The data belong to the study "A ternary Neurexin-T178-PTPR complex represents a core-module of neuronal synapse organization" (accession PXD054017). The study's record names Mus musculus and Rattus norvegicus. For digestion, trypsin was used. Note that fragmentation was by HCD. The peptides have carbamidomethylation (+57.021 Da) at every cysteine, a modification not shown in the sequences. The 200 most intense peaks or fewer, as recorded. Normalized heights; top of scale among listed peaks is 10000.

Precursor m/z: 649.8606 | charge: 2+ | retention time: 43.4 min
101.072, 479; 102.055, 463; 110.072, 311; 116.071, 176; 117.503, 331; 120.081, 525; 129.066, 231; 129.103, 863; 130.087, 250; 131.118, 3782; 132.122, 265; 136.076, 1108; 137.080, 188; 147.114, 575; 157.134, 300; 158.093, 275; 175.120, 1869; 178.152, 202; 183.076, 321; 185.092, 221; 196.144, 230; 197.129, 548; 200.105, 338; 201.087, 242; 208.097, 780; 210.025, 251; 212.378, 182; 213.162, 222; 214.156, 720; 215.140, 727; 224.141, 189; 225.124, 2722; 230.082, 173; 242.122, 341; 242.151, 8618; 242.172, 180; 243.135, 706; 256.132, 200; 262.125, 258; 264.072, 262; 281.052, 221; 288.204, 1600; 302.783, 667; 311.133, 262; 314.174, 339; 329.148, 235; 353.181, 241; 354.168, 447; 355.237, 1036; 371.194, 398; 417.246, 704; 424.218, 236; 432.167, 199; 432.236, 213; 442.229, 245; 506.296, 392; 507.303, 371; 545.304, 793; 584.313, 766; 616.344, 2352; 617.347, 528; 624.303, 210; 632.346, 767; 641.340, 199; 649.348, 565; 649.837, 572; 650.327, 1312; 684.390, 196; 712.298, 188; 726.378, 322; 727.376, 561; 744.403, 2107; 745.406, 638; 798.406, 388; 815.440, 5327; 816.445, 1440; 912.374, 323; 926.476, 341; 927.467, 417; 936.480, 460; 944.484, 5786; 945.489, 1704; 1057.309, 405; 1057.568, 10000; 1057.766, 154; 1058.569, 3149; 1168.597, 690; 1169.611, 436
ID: LQLEAQAQELR
Assignment confidence: 0.99
Modified residues: none
Chemical formula: C55H95N17O19
Monoisotopic mass: 1297.6990 Da
Error: +5.9 ppm
Share of listed intensity explained: 72%
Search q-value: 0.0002
Protein: Small ribosomal subunit protein mS26 (Mrps26, Q9EPJ3)
Position in protein: 124-134
Measured neutral mass: 1297.707 Da
Order not fixed by the main ion series: L1-Q2
Peak annotations: 101.072 Q immonium | 102.055 E immonium | 158.093 y1-17 | 175.120 y1 | 183.076 int. EA-18 | 200.105 int. AQ | 201.087 int. EA | 214.156 a2 | 215.140 int. LE-28 | 224.141 b2-18 | 225.124 b2-17 | 242.151 b2 | 243.135 int. LE | 288.204 y2 | 314.174 int. LEA | 329.148 int. EAQ | 353.181 int. QLE-18 | 355.237 b3 | 371.194 int. QLE | 417.246 y3 | 442.229 int. QLEA | 545.304 y4 | 584.313 y10-18(2+) | 616.344 y5 | 617.347 y5 13C | 641.340 precursor-17(2+) | 727.376 y6-17 | 744.403 y6 | 745.406 y6 13C | 815.440 y7 | 816.445 y7 13C | 926.476 y8-18 | 944.484 y8 | 945.489 y8 13C | 1057.568 y9 | 1058.569 y9 13C | 1168.597 y10-17